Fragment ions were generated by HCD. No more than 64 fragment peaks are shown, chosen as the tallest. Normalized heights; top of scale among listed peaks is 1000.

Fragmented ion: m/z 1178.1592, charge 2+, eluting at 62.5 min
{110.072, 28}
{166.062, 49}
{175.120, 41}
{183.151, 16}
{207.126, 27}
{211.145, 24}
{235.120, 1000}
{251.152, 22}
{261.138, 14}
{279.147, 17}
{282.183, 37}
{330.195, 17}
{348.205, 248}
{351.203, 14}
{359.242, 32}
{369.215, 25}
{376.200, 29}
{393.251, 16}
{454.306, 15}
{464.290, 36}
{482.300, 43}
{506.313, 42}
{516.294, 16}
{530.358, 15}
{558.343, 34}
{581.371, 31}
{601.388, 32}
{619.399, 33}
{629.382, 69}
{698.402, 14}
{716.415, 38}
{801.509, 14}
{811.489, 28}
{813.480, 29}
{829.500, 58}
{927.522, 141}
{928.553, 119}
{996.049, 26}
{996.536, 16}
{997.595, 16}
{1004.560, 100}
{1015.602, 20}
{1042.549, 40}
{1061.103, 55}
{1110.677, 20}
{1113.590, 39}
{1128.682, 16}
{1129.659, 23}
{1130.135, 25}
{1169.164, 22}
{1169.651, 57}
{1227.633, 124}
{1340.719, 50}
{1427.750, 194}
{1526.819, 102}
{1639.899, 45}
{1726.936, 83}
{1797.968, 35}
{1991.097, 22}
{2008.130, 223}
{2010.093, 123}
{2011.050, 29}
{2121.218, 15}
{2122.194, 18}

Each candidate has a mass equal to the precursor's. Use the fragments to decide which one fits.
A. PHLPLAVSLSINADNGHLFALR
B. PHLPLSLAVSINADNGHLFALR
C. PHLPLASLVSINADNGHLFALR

It's C: PHLPLASLVSINADNGHLFALR. The b and y ion matches total 24 for A, 24 for B and 26 for C.

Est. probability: 99%
Fragment assignments:
ion	m/z
Imm-H	110.072
y(1)	175.120
internal LP-CO	183.151
a(2)	207.126
internal LP	211.145
b(2)	235.120
internal HL	251.152
internal PLA	282.183
b(3)-H2O	330.195
b(3)	348.205
y(3)	359.242
internal PLAS	369.215
internal PLASL	482.300
y(4)	506.313
b(5)	558.343
internal PLASLV	581.371
a(6)	601.388
y(5)	619.399
b(6)	629.382
b(7)-H2O	698.402
b(7)	716.415
a(8)	801.509
b(8)-H2O	811.489
y(7)	813.480
b(8)	829.500
y(8)	927.522
y(19)-NH3^2+	996.049
b(10)-H2O	997.595
y(19)^2+	1004.560
b(10)	1015.602
y(9)	1042.549
y(20)^2+	1061.103
b(11)-H2O	1110.677
y(10)	1113.590
b(11)	1128.682
parent-H2O^2+	1169.164
parent-NH3^2+	1169.651
y(11)	1227.633
y(12)	1340.719
y(13)	1427.750
y(14)	1526.819
y(15)	1639.899
y(16)	1726.936
y(17)	1797.968
y(19)-NH3	1991.097
y(19)	2008.130